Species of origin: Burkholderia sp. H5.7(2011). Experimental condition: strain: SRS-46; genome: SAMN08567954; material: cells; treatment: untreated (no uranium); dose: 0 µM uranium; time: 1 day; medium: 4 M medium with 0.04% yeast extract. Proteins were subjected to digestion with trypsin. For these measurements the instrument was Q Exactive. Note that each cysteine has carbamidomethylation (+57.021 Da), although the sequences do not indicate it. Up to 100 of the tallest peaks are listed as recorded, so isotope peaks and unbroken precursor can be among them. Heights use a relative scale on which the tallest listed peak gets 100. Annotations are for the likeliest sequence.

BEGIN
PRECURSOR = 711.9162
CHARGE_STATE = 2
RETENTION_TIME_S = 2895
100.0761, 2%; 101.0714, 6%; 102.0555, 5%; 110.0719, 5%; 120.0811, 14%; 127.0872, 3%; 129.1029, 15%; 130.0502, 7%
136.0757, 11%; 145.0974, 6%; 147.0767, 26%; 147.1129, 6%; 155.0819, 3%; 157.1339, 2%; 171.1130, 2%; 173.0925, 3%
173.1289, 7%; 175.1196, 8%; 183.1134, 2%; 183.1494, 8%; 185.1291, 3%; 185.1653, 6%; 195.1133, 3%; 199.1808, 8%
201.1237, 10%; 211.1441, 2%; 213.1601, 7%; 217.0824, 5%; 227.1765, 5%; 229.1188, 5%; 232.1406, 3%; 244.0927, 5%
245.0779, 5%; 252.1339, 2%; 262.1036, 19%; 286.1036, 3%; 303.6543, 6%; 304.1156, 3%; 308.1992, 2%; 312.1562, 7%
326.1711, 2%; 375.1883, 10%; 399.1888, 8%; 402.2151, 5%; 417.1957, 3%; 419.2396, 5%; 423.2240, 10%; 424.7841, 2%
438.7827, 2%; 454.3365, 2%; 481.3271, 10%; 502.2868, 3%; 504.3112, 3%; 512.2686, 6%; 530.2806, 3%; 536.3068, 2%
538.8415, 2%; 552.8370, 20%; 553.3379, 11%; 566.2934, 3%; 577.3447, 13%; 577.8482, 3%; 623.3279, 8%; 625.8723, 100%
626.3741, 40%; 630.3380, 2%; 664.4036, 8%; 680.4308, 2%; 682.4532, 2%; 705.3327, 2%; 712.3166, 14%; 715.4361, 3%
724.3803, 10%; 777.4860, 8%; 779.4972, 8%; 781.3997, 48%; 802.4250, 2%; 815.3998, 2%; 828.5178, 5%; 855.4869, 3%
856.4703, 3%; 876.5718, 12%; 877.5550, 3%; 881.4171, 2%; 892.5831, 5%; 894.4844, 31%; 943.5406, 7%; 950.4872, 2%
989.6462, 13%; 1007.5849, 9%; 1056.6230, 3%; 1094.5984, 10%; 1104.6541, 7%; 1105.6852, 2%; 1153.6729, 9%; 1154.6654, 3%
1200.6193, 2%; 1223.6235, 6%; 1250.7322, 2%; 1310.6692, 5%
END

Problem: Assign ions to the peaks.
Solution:
147.0767,y1
262.1036,y2
375.1883,y3
715.4361,y6
828.5178,y7
943.5406,y8
1056.6230,y9
1153.6729,y10
577.3447,y10^2
1250.7322,y11
625.8723,y11^2
173.0925,b2
130.0502,y1-17
244.0927,y2-18
245.0779,y2-17
155.0819,b2-18
252.1339,b3-18
145.0974,a2
308.1992,PPL internal
326.1711,PLD internal
423.2240,PPLD internal
454.3365,IKLV internal
536.3068,PPLDI internal
664.4036,PPLDIK internal
680.4308,PLDIKL internal
101.0714,imm(Q)
577.8482,y10^2+i
626.3741,y11^2+i

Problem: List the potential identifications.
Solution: ATPPLDIKLVLDQ - 99%
Further peaks fit a co-eluting peptide: LSESLIGTGFPFR (2+, m/z 712.38): y1 175.1196, b2 201.1237, b4 417.1957, y3 419.2396, b5 530.2806, y5 623.3279, y6 724.3803, y7 781.3997, y8 894.4844, y10 1094.5984, y12 1310.6692